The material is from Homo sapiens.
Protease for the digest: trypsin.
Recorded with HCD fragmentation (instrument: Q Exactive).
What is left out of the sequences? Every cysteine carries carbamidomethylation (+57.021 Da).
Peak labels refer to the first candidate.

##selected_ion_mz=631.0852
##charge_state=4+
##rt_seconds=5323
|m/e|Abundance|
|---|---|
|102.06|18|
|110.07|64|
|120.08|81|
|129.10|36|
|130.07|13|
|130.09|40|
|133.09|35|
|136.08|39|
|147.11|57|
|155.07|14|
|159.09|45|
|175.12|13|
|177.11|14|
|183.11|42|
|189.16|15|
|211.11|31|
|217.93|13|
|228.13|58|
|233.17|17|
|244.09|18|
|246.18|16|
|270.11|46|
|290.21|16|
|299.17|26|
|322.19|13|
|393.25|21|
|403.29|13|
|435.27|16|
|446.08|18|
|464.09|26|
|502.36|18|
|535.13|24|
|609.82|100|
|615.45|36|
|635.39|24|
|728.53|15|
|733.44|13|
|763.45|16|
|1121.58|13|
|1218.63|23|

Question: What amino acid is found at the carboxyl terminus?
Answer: Lysine (K).

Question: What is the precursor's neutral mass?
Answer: Multiplying (m/z − 1.00728) by 4 gives a neutral mass of 2520.312 Da.

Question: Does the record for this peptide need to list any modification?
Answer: Yes. On the peptide: a diglycine remnant of ubiquitin on K18.

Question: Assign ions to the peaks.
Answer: 147.11 y1; 246.18 y2; 393.25 y3; 635.39 y4; 763.45 y5; 1121.58 y8; 1218.63 y9; 609.82 y9++; 228.13 b2; 299.17 b3; 733.44 b7; 129.10 y1-H2O; 130.09 y1-NH3; 211.11 b2-NH3; 244.09 int. NE; 270.11 int. DPG; 322.19 int. LHA; 435.27 int. ALLH; 102.06 imm(E); 110.07 imm(H); 120.08 imm(F); 159.09 imm(W)

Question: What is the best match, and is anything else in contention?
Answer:
1. LNALLHALNEVDPGDWQK[+114.0429]FVK - firm

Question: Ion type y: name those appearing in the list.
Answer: y1, y2, y3, y4, y5, y8 and y9.